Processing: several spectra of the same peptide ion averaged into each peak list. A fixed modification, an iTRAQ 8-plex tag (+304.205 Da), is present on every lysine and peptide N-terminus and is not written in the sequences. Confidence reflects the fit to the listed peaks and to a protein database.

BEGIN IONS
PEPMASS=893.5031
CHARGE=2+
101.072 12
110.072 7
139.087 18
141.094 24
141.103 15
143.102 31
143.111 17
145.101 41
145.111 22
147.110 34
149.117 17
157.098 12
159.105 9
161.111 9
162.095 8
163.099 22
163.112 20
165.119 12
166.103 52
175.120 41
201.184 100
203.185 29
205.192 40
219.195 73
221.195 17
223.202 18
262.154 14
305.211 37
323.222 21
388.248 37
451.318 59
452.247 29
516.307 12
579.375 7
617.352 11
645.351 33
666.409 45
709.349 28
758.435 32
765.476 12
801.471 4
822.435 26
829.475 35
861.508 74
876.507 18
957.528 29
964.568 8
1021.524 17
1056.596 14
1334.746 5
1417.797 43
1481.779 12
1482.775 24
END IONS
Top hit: M[Oxidation]QELAQVSQK (0.99)
Modifications: oxidation on M1; Formula: C62[13C]14H132N20[15N]2O24S; Intensity explained: 38%; Backbone bonds with an ion: 7 of 9; Order not shown by the fragments: Q2-E3, A5-Q6
Peaks accounted for:
451.318	y1
579.375	y2
666.409	y3
765.476	y4
964.568	y6
1334.746	y9
452.247	b1
709.349	b3
822.435	b4
1021.524	b6
876.507	y5-NH3
516.307	b2-CH4SO
645.351	b3-CH4SO
758.435	b4-CH4SO
829.475	b5-CH4SO
957.528	b6-CH4SO
1056.596	b7-CH4SO
861.508	prec-CH4SO++
101.072	imm Q
305.211	cleaved tag

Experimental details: The sample was prepared from Escherichia coli. Fragmentation was done with HCD.